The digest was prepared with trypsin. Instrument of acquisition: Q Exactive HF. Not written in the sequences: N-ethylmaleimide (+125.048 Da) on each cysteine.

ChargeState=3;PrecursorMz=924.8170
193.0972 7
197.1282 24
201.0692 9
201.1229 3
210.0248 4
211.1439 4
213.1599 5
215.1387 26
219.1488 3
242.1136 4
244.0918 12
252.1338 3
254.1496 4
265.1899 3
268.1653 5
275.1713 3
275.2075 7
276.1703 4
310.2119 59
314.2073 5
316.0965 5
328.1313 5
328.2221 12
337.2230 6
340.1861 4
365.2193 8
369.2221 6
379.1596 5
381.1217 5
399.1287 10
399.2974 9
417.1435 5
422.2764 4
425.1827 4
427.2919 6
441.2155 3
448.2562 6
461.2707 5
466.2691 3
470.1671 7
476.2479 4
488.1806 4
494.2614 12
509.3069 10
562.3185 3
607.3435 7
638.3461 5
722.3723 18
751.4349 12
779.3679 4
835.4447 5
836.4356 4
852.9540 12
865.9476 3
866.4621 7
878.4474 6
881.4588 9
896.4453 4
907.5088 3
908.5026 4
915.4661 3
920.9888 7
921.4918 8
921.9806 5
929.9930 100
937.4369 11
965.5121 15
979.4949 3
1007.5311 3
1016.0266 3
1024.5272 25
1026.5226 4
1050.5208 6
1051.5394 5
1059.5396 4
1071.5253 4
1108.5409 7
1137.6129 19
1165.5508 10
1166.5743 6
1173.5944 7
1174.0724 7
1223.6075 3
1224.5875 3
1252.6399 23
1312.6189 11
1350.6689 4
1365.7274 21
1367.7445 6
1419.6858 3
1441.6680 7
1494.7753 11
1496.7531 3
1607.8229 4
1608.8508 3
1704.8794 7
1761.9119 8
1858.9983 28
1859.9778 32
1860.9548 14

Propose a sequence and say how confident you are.
* LTLVCSTAPGPLELDLTGDLESFKK - secure

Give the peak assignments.
197.1282,b2-H2O
211.1439,internal PL
213.1599,internal LV
215.1387,b2
252.1338,internal PGP
268.1653,internal GPL
275.2075,y2
276.1703,internal FK
310.2119,b3-H2O
314.2073,internal TLV
316.0965,internal CS
328.1313,internal VC
328.2221,b3
340.1861,internal PLE
365.2193,internal PGPL
399.2974,a4
417.1435,internal CST
422.2764,y3
427.2919,b4
441.2155,internal LVC
488.1806,internal CSTA
494.2614,internal PGPLE
509.3069,y4
607.3435,internal PGPLEL
638.3461,y5
751.4349,y6
852.9540,y15 2+
866.4621,y7
881.4588,y16 2+
896.4453,b8-H2O
920.9888,y17-H2O 2+
921.4918,y17-NH3 2+
929.9930,y17 2+
965.5121,y18 2+
1007.5311,y19-NH3 2+
1016.0266,y19 2+
1024.5272,y9
1050.5208,b10-H2O
1059.5396,y20 2+
1137.6129,y10
1173.5944,y21 2+
1252.6399,y11
1365.7274,y12
1494.7753,y13
1704.8794,y15
1761.9119,y16
1858.9983,y17

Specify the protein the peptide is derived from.
Rho GDP-dissociation inhibitor 1 (Arhgdia, Q5XI73), residues 75 to 99.

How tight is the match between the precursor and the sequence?
Compared with the calculated m/z (924.8174), the error amounts to -0.4 ppm.